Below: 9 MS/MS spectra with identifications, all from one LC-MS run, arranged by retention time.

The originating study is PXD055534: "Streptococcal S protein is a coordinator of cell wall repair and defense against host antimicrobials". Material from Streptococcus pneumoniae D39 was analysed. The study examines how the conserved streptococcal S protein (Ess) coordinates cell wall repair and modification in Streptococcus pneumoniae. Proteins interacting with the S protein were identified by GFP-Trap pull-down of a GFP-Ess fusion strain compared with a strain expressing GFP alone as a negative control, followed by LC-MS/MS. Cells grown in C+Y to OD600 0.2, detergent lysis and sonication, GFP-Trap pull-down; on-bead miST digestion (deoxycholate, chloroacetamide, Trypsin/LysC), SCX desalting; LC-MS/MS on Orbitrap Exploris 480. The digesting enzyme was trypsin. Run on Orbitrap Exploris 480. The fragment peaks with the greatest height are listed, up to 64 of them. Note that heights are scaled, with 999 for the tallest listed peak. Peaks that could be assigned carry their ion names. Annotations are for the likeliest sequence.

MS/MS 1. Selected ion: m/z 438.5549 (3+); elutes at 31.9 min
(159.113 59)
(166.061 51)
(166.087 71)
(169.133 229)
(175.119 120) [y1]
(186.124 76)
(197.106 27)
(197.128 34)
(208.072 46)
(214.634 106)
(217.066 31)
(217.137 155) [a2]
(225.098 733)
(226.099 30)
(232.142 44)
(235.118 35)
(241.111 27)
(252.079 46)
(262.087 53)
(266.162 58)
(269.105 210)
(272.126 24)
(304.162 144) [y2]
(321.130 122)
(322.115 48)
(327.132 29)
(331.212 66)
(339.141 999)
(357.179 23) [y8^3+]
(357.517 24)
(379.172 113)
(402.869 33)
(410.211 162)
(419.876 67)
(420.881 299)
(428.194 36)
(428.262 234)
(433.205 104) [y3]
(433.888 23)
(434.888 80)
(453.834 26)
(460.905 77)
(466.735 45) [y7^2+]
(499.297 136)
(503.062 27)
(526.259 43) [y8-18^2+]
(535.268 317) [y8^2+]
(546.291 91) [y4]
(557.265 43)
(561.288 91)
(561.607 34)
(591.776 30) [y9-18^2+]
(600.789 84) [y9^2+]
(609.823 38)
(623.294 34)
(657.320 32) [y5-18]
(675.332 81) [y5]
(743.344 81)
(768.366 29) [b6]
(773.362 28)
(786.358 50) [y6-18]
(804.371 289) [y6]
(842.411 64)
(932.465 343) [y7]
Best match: IMHKEELEER
Conf.: 0.99
Formula: C55H92N16O19S
Theoretical neutral mass: 1312.6445 Da
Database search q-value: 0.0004
Measured neutral mass: 1312.643 Da

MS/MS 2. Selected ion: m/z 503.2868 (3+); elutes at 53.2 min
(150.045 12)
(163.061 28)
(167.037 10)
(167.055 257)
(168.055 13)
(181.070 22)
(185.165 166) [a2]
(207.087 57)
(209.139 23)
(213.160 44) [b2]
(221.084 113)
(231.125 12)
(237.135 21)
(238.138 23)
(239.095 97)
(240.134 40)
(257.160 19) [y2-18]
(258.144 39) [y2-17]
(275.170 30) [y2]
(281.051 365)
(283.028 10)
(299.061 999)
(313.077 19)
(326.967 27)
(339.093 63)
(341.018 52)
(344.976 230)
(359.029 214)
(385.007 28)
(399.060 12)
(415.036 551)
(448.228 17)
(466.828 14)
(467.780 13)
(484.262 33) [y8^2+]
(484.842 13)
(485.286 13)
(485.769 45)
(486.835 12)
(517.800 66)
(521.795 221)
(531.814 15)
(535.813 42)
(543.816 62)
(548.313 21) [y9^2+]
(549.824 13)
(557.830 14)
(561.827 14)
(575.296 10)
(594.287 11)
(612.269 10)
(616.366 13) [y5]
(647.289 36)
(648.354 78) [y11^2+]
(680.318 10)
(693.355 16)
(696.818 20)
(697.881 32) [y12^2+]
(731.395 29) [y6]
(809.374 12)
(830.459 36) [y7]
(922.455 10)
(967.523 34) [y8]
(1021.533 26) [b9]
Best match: LVAEKHVDELVQK
Conf.: 0.90
Formula: C67H114N18O21
Theoretical neutral mass: 1506.8406 Da
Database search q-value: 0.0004
Measured neutral mass: 1506.839 Da

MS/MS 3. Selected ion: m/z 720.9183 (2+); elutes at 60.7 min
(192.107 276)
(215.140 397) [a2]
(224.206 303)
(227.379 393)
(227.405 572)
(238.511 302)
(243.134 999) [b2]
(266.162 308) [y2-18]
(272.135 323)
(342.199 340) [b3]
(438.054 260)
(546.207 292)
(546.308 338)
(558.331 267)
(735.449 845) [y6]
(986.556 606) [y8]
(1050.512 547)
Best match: IEVINHPLIQHK
Conf.: 0.90
Formula: C66H109N19O17
Theoretical neutral mass: 1439.8249 Da
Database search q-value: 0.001
Measured neutral mass: 1439.822 Da

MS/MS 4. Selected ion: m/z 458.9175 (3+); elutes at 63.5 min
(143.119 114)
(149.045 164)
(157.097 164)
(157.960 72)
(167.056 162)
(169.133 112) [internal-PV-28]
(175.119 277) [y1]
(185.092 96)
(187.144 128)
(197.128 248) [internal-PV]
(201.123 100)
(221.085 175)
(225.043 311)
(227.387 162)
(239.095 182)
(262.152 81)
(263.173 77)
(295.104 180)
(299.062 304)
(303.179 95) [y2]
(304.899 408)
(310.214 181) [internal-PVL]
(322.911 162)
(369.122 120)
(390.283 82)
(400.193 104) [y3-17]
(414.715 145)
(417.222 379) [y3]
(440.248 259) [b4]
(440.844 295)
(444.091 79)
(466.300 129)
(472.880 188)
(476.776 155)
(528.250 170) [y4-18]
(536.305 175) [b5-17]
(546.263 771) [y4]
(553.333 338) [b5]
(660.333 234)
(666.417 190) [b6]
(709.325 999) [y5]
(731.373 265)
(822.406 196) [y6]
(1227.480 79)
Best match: DKPVLLYENQR
Conf.: 0.99
Formula: C61H99N17O19
Theoretical neutral mass: 1373.7303 Da
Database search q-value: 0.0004
Measured neutral mass: 1373.731 Da

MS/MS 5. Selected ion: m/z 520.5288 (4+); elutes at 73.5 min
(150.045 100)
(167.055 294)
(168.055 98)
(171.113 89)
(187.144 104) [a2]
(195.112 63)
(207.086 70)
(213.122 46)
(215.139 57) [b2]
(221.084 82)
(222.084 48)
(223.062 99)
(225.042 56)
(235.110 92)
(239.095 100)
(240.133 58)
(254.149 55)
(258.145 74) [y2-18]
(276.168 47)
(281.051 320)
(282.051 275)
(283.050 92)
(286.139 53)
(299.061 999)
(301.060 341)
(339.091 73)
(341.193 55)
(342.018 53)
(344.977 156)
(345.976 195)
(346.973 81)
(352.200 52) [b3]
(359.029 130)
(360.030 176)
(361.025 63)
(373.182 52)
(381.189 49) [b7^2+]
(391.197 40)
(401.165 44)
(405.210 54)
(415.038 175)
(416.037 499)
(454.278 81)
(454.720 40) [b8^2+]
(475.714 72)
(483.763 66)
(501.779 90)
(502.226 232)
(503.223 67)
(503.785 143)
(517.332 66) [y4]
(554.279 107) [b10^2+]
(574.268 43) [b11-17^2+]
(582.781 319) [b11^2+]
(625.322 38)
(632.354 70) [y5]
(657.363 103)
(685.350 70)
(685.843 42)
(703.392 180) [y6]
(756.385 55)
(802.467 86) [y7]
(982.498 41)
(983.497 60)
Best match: TLHSGQHFAQGIVADLKEK
Conf.: 0.99
Formula: C92H147N27O28
Theoretical neutral mass: 2078.0909 Da
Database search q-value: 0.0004
Measured neutral mass: 2078.086 Da

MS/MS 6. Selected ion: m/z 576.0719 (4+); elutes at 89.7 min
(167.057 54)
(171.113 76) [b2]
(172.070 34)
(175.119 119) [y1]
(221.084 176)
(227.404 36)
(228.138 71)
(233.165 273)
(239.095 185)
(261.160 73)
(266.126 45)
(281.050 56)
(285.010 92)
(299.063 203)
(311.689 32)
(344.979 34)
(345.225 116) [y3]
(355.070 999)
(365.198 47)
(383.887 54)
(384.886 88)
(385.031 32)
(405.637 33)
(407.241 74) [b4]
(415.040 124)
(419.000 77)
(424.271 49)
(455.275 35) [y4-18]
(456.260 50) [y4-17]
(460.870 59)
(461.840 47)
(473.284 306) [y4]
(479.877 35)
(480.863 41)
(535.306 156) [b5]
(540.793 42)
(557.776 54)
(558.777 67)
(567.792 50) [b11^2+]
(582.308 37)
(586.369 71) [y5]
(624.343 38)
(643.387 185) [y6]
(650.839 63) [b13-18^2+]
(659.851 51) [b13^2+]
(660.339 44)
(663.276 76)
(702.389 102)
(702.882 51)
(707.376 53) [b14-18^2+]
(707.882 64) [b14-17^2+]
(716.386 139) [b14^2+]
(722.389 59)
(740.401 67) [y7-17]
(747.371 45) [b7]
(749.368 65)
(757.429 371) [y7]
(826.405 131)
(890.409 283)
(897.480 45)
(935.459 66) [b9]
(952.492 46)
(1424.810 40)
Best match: GLVHQPDTSKAPSLINGLQAVR
Conf.: 0.99
Formula: C100H169N31O31
Theoretical neutral mass: 2300.2601 Da
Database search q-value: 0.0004
Measured neutral mass: 2300.258 Da

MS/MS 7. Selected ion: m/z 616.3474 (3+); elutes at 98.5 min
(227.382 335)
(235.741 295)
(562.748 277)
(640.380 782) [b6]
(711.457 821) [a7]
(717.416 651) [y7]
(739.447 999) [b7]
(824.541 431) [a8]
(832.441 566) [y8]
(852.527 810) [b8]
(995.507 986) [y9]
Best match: VIRDGVVIYDGELASLK
Conf.: 0.90
Formula: C83H139N21O26
Theoretical neutral mass: 1846.0200 Da
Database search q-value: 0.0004
Measured neutral mass: 1846.020 Da

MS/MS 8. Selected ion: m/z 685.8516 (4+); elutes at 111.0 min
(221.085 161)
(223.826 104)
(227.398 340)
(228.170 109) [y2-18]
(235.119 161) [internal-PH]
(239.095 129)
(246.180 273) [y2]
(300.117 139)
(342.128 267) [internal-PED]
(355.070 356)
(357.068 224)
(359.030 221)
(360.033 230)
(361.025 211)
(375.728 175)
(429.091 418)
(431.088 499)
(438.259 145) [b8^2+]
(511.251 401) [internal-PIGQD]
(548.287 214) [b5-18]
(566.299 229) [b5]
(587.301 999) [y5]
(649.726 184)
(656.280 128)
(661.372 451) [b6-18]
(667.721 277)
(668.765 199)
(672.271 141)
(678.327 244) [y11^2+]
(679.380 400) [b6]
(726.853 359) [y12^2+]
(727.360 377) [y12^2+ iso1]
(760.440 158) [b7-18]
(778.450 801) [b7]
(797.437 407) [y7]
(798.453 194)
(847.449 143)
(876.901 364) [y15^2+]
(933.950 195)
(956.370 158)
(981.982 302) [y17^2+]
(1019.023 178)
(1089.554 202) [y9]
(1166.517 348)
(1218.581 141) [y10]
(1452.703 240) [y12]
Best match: IDLHSIVPIGQDPHEYEPLPEDVK
Conf.: 0.99
Formula: C124H190N30O40
Theoretical neutral mass: 2739.3756 Da
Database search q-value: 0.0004
Measured neutral mass: 2739.377 Da

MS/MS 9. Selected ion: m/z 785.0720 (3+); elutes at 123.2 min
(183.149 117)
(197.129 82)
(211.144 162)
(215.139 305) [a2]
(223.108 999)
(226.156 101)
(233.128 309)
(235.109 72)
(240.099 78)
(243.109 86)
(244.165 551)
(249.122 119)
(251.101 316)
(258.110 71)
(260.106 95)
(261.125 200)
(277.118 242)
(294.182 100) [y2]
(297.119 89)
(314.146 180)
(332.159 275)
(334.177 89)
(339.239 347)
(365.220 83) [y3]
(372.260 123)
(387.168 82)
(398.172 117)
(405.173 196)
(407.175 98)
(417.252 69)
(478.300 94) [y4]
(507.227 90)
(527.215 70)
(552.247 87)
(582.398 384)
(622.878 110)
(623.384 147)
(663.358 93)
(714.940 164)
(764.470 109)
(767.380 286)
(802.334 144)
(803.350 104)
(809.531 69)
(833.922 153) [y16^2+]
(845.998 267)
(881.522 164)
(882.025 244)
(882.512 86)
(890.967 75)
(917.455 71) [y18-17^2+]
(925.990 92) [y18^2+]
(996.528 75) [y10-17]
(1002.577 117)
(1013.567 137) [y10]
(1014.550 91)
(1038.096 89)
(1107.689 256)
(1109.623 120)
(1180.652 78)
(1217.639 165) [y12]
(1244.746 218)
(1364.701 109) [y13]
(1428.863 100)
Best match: EIPYAISNTFGFGGHNAVLAFK
Conf.: 0.90
Formula: C111H161N27O30
Theoretical neutral mass: 2352.1903 Da
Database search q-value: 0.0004
Measured neutral mass: 2352.194 Da